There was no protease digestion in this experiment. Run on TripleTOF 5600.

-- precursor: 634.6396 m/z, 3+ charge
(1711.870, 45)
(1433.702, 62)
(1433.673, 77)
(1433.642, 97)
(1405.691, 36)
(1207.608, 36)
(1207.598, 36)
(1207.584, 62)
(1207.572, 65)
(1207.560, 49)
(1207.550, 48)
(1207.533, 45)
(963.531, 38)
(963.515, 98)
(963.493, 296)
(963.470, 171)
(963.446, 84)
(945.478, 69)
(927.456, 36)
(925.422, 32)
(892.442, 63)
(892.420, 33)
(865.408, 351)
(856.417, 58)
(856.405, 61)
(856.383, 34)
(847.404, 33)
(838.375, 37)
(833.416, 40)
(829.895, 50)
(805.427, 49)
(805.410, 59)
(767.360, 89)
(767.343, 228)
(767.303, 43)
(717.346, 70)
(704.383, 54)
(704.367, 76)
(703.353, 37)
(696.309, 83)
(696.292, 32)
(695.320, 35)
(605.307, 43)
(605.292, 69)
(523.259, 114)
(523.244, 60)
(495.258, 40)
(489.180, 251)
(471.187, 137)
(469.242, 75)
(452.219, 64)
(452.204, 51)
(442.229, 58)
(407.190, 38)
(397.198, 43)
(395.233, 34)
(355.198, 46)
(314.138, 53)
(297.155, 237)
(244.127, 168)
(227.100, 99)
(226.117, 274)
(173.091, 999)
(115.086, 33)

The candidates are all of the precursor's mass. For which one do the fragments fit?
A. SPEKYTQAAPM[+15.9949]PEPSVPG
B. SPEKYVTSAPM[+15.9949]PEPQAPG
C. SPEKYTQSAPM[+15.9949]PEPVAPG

Option: B; peptide: SPEKYVTSAPM[+15.9949]PEPQAPG. Matches (b and y ions) = 5 for A, 16 for B and 7 for C.

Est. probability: 99%
Interpreted peaks: 173.091 y2, 226.117 y3-H2O, 227.100 internal PE, 244.127 y3, 297.155 internal PQA, 314.138 b3, 355.198 internal PEK, 442.229 b4, 452.219 y5-NH3, 469.242 y5, 471.187 internal PM[+15.9949]PE, 523.259 internal PEPQA, 605.292 b5, 695.320 y7, 696.309 internal PM[+15.9949]PEPQ, 704.367 b6, 717.346 b13²⁺, 805.410 b7, 829.895 b15²⁺, 856.405 b16-H2O²⁺, 865.408 b16²⁺, 892.442 b8, 945.478 b9-H2O, 963.470 b9, 1207.572 b11, 1433.673 b13